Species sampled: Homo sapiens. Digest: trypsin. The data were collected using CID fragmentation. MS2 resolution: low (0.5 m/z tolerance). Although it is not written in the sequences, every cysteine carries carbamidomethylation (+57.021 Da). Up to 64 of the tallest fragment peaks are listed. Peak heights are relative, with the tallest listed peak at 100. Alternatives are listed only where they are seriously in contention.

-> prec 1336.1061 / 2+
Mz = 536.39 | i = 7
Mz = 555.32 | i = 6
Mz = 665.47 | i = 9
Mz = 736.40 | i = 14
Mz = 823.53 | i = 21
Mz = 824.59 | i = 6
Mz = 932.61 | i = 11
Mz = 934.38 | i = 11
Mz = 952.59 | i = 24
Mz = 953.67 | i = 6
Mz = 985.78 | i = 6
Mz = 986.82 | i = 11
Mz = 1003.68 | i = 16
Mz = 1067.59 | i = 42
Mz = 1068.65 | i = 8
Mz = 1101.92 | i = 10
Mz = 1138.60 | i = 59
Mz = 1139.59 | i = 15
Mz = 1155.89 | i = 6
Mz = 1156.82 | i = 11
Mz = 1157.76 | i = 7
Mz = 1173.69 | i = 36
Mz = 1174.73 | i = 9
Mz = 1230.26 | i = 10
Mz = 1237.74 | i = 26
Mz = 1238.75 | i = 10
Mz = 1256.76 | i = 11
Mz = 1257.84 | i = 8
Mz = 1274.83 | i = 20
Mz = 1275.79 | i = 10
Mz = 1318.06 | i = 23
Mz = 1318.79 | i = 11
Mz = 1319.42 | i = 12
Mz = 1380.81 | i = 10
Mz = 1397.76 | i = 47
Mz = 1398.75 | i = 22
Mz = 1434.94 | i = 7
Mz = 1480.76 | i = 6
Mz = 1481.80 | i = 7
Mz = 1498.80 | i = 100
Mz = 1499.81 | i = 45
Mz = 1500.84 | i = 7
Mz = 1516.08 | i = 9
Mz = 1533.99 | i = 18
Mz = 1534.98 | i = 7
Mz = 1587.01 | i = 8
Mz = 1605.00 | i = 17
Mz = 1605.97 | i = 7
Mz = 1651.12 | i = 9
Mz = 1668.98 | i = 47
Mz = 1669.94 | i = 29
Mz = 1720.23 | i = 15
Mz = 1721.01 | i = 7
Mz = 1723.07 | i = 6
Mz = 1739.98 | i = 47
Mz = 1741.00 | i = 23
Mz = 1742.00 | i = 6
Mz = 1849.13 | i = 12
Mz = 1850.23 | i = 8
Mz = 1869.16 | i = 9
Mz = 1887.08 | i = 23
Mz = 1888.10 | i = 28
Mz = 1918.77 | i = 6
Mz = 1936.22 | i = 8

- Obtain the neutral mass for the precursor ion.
  (m/z − 1.00728) × 2 = 2670.198 Da.

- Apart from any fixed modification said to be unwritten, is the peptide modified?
  Yes. Modification list: acetylation on K10.

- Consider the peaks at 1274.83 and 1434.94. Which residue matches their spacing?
  Peak-to-peak difference 160.11; matches cysteine (C) with carbamidomethylation, residue mass 160.03.

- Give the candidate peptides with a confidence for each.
  LVNEVTEFAK[+42.0106]TCVADESAENCDK - fairly high

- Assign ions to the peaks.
  y4 = 536.39 | y5 = 665.47 | y6 = 736.40 | y7 = 823.53 | y7 isotope = 824.59 | b8 = 932.61 | y8 = 952.59 | y8 isotope = 953.67 | b9-H2O = 985.78 | b9-NH3 = 986.82 | b9 = 1003.68 | y9 = 1067.59 | y9 isotope = 1068.65 | y10 = 1138.60 | y10 isotope = 1139.59 | b10-H2O = 1155.89 | b10-NH3 = 1156.82 | b10-NH3 isotope = 1157.76 | y21^2 = 1230.26 | y11 = 1237.74 | y11 isotope = 1238.75 | b11 = 1274.83 | b11 isotope = 1275.79 | y12-NH3 = 1380.81 | y12 = 1397.76 | y12 isotope = 1398.75 | b12 = 1434.94 | y13-H2O = 1480.76 | y13-NH3 = 1481.80 | y13 = 1498.80 | y13 isotope = 1499.81 | b13 = 1533.99 | b13 isotope = 1534.98 | b14-H2O = 1587.01 | b14 = 1605.00 | b14 isotope = 1605.97 | y14 = 1668.98 | y14 isotope = 1669.94 | y15 = 1739.98 | y15 isotope = 1741.00 | b16 = 1849.13 | b16 isotope = 1850.23 | y16 = 1887.08 | y16 isotope = 1888.10 | b17 = 1936.22